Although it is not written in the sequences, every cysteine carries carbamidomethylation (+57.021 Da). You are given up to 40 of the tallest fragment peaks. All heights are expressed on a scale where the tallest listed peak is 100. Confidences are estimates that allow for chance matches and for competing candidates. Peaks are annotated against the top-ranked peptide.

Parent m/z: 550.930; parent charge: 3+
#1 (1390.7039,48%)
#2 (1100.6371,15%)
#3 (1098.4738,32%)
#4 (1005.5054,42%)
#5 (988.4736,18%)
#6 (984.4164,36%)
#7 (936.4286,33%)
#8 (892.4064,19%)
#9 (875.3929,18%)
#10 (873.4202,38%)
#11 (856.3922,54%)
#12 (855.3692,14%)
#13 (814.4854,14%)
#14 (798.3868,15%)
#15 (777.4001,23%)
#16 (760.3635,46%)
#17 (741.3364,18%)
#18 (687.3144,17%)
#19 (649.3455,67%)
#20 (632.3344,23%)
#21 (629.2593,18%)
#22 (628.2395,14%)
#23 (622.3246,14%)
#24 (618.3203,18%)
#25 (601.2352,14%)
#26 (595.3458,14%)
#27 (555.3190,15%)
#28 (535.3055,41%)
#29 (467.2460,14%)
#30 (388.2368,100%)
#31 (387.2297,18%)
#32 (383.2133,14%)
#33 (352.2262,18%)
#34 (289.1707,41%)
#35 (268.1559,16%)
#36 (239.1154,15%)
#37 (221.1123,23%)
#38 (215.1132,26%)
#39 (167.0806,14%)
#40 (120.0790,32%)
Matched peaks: {"y2 +NR": 289.1707, "y3 +V": 388.2368, "y4 +F": 535.3055, "y4++": 268.1559, "y5 +N": 649.3455, "y6 +Q": 777.4001, "y8 +LD": 1005.5054, "y10++ +TH": 622.3246, "y11 +F": 1390.7039, "y5-NH3": 632.3344, "y6-NH3": 760.3635, "y7-NH3": 875.3929, "y8-NH3": 988.4736, "b6-H2O": 741.3364, "b7-H2O": 856.3922, "b8-H2O": 984.4164, "b9-H2O": 1098.4738, "int(TH)": 239.1154, "imm F": 120.0790}
Candidates:
1. EMFTHLDQNFVNR 99%
Formula: C72H107N21O22S | Explained intensity: 64% | Cleavages seen: 8 of 12 | Source protein: Cytochrome P450 2J5 (Cyp2j5, O54749) | Taxon: Mus musculus | Stretches of unproven order: E1-M2, T4-H5, L6-D7, N12-R13

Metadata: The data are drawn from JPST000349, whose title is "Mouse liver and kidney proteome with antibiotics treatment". The material is from Mus musculus. Digestion was done with trypsin. The peptides were measured on TripleTOF 5600.